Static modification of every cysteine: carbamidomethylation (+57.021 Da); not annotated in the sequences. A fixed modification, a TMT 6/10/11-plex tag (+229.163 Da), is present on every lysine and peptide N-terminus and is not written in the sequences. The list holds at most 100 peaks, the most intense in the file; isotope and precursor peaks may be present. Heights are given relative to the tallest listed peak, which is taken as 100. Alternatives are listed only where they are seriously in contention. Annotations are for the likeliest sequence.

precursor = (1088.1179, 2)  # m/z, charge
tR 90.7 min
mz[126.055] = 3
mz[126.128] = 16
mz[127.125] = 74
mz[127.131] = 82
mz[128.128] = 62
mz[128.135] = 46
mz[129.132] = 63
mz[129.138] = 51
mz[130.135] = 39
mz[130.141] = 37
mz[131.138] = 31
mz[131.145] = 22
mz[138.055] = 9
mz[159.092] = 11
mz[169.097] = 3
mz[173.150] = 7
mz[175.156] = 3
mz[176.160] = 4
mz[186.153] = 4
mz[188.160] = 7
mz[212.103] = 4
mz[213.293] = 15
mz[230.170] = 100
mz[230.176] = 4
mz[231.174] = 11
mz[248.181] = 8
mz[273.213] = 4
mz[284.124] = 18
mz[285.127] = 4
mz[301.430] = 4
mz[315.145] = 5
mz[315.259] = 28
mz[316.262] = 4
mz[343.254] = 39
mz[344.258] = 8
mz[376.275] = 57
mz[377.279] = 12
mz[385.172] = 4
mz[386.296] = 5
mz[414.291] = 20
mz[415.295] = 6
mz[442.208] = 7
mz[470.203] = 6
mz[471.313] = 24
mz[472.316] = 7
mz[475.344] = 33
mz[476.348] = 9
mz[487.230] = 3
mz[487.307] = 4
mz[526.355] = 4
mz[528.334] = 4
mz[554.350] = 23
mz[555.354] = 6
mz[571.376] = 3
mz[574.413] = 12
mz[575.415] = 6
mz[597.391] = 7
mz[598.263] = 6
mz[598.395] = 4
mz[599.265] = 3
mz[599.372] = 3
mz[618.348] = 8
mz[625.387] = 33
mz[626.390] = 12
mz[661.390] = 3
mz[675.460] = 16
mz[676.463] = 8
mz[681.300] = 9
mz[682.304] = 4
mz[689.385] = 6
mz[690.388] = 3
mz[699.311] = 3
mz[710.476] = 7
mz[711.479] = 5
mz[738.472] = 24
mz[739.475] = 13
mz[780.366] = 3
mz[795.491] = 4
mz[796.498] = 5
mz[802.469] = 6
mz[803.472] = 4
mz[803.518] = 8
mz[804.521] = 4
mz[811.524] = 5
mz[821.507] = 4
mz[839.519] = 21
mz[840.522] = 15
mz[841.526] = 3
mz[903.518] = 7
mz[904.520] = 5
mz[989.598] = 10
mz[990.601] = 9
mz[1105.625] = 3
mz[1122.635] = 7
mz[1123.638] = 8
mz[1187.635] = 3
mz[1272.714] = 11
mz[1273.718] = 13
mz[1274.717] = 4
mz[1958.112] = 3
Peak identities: 376.275: y1 +K, 475.344: y2 +V, 574.413: y3 +V, 675.460: y4 +T, 803.518: y5 +Q, 989.598: y6 +W, 1272.714: y9 +PAD, 343.254: b1 +L, 414.291: b2 +A, 471.313: b3 +G, 618.348: b4 +M[Oxidation], 689.385: b5 +A, 802.469: b6 +L, 903.518: b7 +T, 554.350: b4-CH4SO, 625.387: b5-CH4SO, 738.472: b6-CH4SO, 839.519: b7-CH4SO, 1122.635: b10-CH4SO, 315.259: a1, 386.296: a2, 661.390: a5, 284.124: internal PAD, 385.172: internal TPAD, 470.203: internal PADW, 598.263: internal PADWQ, 699.311: internal PADWQT, 159.092: immonium W, 230.170: cleaved tag, 126.128: tag reporter, 127.125: tag reporter, 127.131: tag reporter, 128.128: tag reporter, 128.135: tag reporter, 129.132: tag reporter, 129.138: tag reporter, 130.135: tag reporter, 130.141: tag reporter, 131.138: tag reporter, 131.145: tag reporter, 231.174: cleaved tag+i, 285.127: internal PAD+i, 316.262: a1+i, 344.258: b1+i, 377.279: y1+i, 415.295: b2+i, 472.316: b3+i, 476.348: y2+i, 555.354: b4-CH4SO+i, 575.415: y3+i, 599.265: internal PADWQ+i, 626.390: b5-CH4SO+i, 676.463: y4+i, 690.388: b5+i, 739.475: b6-CH4SO+i, 803.472: b6+i, 804.521: y5+i, 840.522: b7-CH4SO+i, 841.526: b7-CH4SO+2i, 904.520: b7+i, 990.601: y6+i, 1123.638: b10-CH4SO+i, 1273.718: y9+i, 1274.717: y9+2i
What it could be:
#1 LAGM[Oxidation]ALTPADWQTVVK (99%)
Theoretical neutral mass: 2174.2175 Da
Intensity explained: 88%
Bonds covered: 13 of 15
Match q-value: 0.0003
Measured neutral mass: 2174.221 Da
Stretches of unproven order: P8-D10

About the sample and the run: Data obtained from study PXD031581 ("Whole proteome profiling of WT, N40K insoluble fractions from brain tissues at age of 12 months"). Organism: Mus musculus. Sample details: run type: fraction series; material: hippocampus; time: 12 months of age; extract: RIPA-insoluble fraction (8 M urea, 2% SDS); tmt mix: wild type and N40K transgenic; fraction: 32. The protein sample was treated with trypsin for digestion. Note that the data were acquired on Q Exactive HF with HCD fragmentation.